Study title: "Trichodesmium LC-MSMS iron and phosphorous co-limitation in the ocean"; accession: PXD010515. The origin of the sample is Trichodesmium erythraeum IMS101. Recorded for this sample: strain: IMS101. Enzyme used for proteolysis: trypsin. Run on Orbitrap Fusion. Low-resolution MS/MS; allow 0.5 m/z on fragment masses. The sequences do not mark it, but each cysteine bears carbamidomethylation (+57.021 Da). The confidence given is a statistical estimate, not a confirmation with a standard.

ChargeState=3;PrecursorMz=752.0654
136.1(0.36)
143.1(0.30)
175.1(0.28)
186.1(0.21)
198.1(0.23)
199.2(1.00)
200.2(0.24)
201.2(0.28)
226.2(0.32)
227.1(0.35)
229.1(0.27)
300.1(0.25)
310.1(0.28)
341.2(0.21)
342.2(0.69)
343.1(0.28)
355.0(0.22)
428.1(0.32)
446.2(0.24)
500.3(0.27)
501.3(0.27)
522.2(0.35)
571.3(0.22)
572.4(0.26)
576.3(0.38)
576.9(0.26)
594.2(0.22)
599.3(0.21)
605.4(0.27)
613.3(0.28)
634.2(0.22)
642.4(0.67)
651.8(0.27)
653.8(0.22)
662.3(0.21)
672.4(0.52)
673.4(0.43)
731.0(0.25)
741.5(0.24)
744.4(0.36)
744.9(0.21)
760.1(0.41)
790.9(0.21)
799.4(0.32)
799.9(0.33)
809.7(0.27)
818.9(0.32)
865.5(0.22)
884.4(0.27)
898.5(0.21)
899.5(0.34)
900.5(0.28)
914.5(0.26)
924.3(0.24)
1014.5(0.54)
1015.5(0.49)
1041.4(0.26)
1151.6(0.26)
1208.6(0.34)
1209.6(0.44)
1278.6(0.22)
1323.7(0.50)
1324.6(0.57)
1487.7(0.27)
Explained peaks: {"136.1": "Imm-Y", "175.1": "y_1", "199.2": "a_2", "227.1": "b_2", "342.2": "b_3", "500.3": "y_4", "571.3": "y_5", "576.3": "y_10^2+", "653.8": "y_12-17^2+ or y_12-18^2+", "662.3": "y_12^2+", "672.4": "y_6", "744.4": "y_13^2+", "899.5": "y_8", "914.5": "b_8-17", "1014.5": "y_9", "1151.6": "y_10", "1208.6": "y_11", "1323.7": "y_12"}
Shortlist:
  LIDLANQYN(deam)GHDNITAIVIR (about even)
  LIDLANQYNGHDN(deam)ITAIVIR (less likely)
Protein: Protein serine/threonine phosphatase (Tery_0619, Q118L2)
Neutral mass: 2253.174 Da